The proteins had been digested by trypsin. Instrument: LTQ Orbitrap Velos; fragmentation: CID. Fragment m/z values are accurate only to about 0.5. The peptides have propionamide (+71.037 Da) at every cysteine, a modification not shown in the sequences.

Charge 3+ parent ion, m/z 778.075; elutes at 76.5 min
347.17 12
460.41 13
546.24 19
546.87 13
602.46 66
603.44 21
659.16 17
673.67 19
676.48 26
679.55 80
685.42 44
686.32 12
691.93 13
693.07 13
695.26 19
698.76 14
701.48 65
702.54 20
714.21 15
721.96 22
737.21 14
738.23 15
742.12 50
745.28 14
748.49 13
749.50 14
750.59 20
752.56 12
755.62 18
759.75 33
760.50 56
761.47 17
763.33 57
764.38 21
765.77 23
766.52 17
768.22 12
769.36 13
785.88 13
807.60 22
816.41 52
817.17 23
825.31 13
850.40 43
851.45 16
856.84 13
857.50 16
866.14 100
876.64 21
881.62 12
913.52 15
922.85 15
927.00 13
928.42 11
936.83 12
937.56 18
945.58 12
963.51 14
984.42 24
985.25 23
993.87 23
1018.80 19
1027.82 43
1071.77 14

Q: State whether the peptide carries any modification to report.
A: None.

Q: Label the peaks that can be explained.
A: y3 = 347.17; y4 = 460.41; y6 = 676.48; y7 = 763.33; y8 = 850.40; y9 = 963.51; y14(2+) = 768.22; y15(2+) = 816.41; y16(2+) = 866.14; y17(2+) = 922.85; y19(2+) = 1027.82; b5 = 602.46; b6 = 701.48; b12(2+) = 685.42; b13(2+) = 742.12; b18(2+) = 993.87; y9-18 = 945.58; b5+i = 603.44; b6+i = 702.54; y7+i = 764.38; y8+i = 851.45

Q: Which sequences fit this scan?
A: YDPLIVPVMELVLSSDTLDGR
Confidence: 99%

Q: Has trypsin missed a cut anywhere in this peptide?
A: No missed cleavages.

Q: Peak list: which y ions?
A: y3, y4, y6, y7, y8, y9, y14, y15, y16, y17 and y19.